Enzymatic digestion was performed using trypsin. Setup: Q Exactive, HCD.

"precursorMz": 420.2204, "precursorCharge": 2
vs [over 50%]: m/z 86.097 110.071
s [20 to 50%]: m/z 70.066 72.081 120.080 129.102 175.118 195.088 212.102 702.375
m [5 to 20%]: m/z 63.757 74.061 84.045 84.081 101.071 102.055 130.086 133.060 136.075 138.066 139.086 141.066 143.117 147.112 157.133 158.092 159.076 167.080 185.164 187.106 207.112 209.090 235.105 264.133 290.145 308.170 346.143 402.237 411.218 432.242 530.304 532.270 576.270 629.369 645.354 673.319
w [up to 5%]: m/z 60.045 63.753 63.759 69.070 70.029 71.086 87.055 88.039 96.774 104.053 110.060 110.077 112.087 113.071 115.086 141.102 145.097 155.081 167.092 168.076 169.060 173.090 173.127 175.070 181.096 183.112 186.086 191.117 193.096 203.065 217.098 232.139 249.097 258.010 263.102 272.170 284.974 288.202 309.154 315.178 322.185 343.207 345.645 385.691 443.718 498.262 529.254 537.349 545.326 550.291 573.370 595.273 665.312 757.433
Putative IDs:
* HGLLEDR | 95%
Modifications: none
Elemental formula: C35H58N12O12
Precursor error: -4.1 ppm
Bond coverage: 5 of 6
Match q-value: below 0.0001
Neutral mass: 838.426 Da
Residues whose order the peaks leave open: L4-E5
Fragment matches: immonium H (110.071); immonium L/I (86.097); y1+ (175.118); y6+ (702.375); b2+ (195.088); immonium E-H2O (84.045); y5+ (645.354); y1-NH3+ (158.092); y2+ (290.145); immonium E (102.055); p-H2O++ (411.218); y4+ (532.270); b3+ (308.170); immonium D (88.039); immonium R-NH3 (112.087); a2+ (167.092); b5+ (550.291)